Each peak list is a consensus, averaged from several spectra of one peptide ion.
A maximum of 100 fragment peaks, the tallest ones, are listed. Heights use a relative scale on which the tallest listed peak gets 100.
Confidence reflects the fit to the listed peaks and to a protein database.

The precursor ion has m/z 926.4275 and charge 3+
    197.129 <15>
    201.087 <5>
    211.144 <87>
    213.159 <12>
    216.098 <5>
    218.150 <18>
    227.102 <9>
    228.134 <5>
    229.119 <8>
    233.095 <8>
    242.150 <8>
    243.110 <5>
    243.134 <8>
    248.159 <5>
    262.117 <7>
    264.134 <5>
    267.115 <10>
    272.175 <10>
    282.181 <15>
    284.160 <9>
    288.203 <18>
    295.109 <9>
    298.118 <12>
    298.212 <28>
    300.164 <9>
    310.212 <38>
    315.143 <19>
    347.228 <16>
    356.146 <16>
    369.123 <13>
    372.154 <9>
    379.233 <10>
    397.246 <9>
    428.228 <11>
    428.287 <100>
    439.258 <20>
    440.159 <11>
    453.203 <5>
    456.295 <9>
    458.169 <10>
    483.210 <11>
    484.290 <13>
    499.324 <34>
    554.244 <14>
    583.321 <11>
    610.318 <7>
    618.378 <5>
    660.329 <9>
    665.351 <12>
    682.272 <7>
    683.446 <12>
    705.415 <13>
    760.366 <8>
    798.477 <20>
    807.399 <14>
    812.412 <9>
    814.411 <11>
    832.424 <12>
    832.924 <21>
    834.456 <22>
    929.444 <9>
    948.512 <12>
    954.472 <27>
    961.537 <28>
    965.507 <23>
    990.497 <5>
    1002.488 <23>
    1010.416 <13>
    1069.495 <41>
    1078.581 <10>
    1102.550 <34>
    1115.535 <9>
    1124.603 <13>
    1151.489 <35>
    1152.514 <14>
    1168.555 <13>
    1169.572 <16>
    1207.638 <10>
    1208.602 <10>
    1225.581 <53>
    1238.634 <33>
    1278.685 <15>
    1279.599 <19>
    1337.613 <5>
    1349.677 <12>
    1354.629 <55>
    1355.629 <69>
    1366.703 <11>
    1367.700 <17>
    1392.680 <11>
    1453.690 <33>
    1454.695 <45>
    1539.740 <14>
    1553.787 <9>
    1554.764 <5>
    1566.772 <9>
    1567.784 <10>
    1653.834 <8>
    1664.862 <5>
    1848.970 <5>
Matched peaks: 965.507: y9+, 834.456: y8+, 347.228: y3+, 1278.685: y12+, 705.415: y7+, 267.115: a2+, 1078.581: y10+, 1207.638: y11+, 295.109: b2+, 618.378: y6+
Match: YMMDQN(deam)NIGSGSTVAELMESASISLK, probability 0.45; else YMMDQNN(deam)IGSGSTVAELMESASISLK, probability 0.40
The doubt is over which residue is modified.
Protein: Methyl-accepting chemotaxis protein I (tsr, P02942)
Taxon: Escherichia coli

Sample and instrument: Sample: Escherichia coli. Fragmented by HCD.